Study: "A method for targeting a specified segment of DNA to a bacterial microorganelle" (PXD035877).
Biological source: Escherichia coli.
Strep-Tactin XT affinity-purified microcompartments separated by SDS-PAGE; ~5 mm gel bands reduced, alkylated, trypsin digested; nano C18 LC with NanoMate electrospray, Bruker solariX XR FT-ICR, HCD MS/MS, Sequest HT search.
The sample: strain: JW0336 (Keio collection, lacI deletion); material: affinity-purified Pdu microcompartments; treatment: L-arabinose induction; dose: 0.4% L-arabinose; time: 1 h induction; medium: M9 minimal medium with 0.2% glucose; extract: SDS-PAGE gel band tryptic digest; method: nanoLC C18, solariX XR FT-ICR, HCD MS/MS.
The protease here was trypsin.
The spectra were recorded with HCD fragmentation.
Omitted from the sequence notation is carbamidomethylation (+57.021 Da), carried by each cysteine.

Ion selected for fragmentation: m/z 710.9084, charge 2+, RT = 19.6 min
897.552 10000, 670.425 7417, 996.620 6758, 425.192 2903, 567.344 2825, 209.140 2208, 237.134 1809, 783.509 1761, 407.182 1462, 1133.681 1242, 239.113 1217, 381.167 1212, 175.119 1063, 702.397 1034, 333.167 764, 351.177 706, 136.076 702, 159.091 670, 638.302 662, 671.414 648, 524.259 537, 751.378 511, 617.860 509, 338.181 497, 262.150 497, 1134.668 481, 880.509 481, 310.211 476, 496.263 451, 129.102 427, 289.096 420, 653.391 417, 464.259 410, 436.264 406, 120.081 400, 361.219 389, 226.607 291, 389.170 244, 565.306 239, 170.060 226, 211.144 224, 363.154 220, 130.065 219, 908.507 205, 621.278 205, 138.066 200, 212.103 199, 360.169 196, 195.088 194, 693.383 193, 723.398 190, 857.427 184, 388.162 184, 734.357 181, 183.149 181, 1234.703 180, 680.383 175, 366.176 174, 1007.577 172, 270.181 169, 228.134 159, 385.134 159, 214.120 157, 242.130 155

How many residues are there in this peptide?
12 amino acid residues.

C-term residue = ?
The residue is arginine (R).

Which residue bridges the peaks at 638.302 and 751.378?
That is a gap of 113.076, so it matches leucine or isoleucine (L/I) (residue mass 113.084).

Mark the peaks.
175.119: y1 +R; 262.150: y2 +S; 361.219: y3 +V; 670.425: y6 +PLV; 783.509: y7 +I; 897.552: y8 +N; 996.620: y9 +V; 1133.681: y10 +H; 567.344: y10^2; 617.860: y11^2 +T; 425.192: b3 +WTH; 524.259: b4 +V; 638.302: b5 +N; 751.378: b6 +I; 653.391: y6-NH3; 407.182: b3-H2O; 621.278: b5-NH3; 734.357: b6-NH3; 496.263: a4; 702.397: parent-NH3^2; 183.149: IP-CO internal; 209.140: HV-CO internal; 211.144: IP internal; 214.120: VN internal; 228.134: NI internal; 237.134: HV internal; 239.113: TH internal; 310.211: PLV internal; 338.181: THV internal; 351.177: HVN internal; 464.259: HVNI internal; 159.091: imm. W

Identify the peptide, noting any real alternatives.
WTHVNIPLVVSR (confident)

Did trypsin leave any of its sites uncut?
No, none.

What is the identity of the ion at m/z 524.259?
m/z 524.259 is b4: the first 4 residues (WTHV), charge 1+.

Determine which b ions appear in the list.
b3, b4, b5 and b6.

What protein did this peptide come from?
PTS system mannose-specific EIID component (manZ, P69807), residues 207 to 218.